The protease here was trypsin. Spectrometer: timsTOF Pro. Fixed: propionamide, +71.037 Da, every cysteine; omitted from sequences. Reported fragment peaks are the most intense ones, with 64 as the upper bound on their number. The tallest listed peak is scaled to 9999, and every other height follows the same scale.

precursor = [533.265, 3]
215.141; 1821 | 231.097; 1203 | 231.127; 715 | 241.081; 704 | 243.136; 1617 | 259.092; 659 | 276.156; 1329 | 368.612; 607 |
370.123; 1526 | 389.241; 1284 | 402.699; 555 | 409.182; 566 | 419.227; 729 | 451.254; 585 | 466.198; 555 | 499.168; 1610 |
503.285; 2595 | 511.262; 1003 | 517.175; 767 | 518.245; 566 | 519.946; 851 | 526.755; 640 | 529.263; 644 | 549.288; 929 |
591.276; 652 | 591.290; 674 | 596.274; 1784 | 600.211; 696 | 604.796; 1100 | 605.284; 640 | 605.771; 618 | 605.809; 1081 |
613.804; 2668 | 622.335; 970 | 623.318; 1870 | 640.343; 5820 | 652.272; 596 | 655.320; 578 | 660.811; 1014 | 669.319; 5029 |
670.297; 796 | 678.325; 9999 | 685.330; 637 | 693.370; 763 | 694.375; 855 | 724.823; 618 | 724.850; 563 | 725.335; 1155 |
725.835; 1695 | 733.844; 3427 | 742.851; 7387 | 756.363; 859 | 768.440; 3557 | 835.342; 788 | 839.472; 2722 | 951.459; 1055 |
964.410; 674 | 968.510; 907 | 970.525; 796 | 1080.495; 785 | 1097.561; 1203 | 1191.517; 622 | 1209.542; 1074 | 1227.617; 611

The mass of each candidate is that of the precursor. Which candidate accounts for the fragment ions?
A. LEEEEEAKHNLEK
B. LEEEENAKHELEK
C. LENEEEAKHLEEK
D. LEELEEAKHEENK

Chosen: A (LEEEEEAKHNLEK). Ion matches (b and y): 14 for A, 12 for B, 5 for C and 6 for D.

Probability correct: 99%
Fragment matches:
mz,ion
276.156,y2
389.241,y3
503.285,y4
640.343,y5
768.440,y6
839.472,y7
968.510,y8
1097.561,y9
549.288,y9^2+
613.804,y10^2+
678.325,y11^2+
742.851,y12^2+
243.136,b2
1209.542,b10
622.335,y5-18
623.318,y5-17
604.796,y10-18^2+
669.319,y11-18^2+
733.844,y12-18^2+
1191.517,b10-18
596.274,b10-18^2+
215.141,a2
231.097,int EE-28
241.081,int EE-18
259.092,int EE